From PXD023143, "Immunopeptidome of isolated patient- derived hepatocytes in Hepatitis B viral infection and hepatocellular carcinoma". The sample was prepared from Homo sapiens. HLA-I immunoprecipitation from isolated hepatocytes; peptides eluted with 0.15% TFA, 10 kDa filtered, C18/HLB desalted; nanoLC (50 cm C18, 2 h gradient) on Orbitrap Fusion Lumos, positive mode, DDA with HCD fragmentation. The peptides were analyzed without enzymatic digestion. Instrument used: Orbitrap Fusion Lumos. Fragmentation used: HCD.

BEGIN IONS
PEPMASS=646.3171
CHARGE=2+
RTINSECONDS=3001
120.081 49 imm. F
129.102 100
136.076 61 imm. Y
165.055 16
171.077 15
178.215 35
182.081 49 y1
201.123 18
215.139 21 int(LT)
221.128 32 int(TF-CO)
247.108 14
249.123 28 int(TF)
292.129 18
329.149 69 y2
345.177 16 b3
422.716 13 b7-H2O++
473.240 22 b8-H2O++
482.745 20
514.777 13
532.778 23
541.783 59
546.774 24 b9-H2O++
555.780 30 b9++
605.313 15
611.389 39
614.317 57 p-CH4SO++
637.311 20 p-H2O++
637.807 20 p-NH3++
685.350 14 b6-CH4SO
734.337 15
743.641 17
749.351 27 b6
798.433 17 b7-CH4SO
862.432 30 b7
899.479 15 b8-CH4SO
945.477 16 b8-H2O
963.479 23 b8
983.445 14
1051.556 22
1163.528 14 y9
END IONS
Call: KTDM[+15.9949]EKLTFY [very strong, 99%]
Molecular formula: C58H90N12O19S
Error: +2.4 ppm
Share of listed intensity explained: 60%
Bond coverage: 6 of 9
Source protein: Protein EFR3 homolog A (EFR3A, Q14156)
Position in protein: 34-43
Species: Homo sapiens
Measured neutral mass: 1290.620 Da
Order taken from the database: T2-D3, M4-K6